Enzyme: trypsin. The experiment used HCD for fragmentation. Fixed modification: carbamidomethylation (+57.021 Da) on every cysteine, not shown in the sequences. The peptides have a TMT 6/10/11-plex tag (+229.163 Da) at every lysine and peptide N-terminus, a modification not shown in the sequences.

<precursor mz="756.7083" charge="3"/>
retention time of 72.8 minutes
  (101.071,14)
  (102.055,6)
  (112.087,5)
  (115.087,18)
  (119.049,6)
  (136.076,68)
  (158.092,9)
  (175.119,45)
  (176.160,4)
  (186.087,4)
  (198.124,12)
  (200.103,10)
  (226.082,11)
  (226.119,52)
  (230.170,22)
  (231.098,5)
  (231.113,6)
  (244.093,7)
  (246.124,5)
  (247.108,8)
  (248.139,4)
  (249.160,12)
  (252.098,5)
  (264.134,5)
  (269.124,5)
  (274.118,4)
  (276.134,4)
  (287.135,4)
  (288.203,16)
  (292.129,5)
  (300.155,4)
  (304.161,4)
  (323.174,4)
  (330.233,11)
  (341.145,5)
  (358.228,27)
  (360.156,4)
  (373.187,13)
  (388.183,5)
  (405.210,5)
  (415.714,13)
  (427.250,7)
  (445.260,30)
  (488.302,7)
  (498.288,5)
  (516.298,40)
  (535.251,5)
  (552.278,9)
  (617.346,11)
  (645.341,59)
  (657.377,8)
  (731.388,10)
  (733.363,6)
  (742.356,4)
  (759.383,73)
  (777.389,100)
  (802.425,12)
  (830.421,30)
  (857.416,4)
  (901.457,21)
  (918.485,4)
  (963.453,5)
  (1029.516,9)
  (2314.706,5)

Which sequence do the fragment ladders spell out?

Taking the precursor at m/z 756.7083 with its charge of 3+, we get a neutral mass of 2267.103 Da.

Stepping through the y ions from the C-terminus, beginning from water plus a proton (19.018):
y1 175.119: +156.101 = R
y2 304.161: +129.042 = E
y3 405.210: +101.049 = T
y4 552.278: +147.068 = F
y6 777.389: +225.111 = a gap, perhaps P + Q
y(n) 963.453: +186.064 = a gap, perhaps W, or A + D, or E + G
Gap between the last y ion and the whole peptide (MH+): 1304.66 = residues left unassigned

The b ions, taken from the N-terminus, build up from a proton (1.007):
b1 358.228: +357.221 = Q with the terminal +229.16
b2 445.260: +87.032 = S
b3 516.298: +71.038 = A
b4 645.341: +129.043 = E
b5 759.383: +114.042 = N
b6 830.421: +71.038 = A
b7 901.457: +71.036 = A
b8 1029.516: +128.059 = Q

The complement of y 963.453 lies 276.15 from b 1029.516: a gap, perhaps L/I + Y

Sequence with mass gaps: QSAENAAQ[276.15 Da][186.064 Da][225.111 Da]FTER.

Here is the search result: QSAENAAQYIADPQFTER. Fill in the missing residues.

276.15 Da is YI, whose residues add up to 276.147.
186.064 Da is AD, whose residues add up to 186.064.
225.111 Da is PQ, whose residues add up to 225.111.
Peptide mass: 2267.102 Da (calculated).

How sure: 0.99
Fragment assignments: y6 777.39 | b5 759.38 | imm(Y) 136.08 | b4 645.34 | internal PQ 226.12 | y1 175.12 | b3 516.30 | b6 830.42 | b2 445.26 | b1 358.23 | intact tag 230.17 | b7 901.46 | imm(Q) 101.07 | internal PQF 373.19 | a6 802.43 | internal PQ-CO 198.12 | a4 617.35 | internal EN-H2O 226.08 | a1 330.23 | internal AQ 200.10 | a5 731.39 | b8 1029.52 | y1-NH3 158.09 | y4 552.28 | a3 488.30 | internal EN 244.09 | b2-H2O 427.25 | imm(E) 102.06 | b3-H2O 498.29 | internal QY-CO 264.13 | y3-NH3 388.18 | imm(R-NH3) 112.09 | y3 405.21 | y4-NH3 535.25 | internal DPQ 341.15 | internal QY 292.13 | internal TE 231.10 | y8 963.45 | b5-NH3 742.36 | internal NA 186.09 | y2-NH3 287.14 | y2 304.16 | internal IAD 300.16 | internal QF 276.13 | internal QF-CO 248.14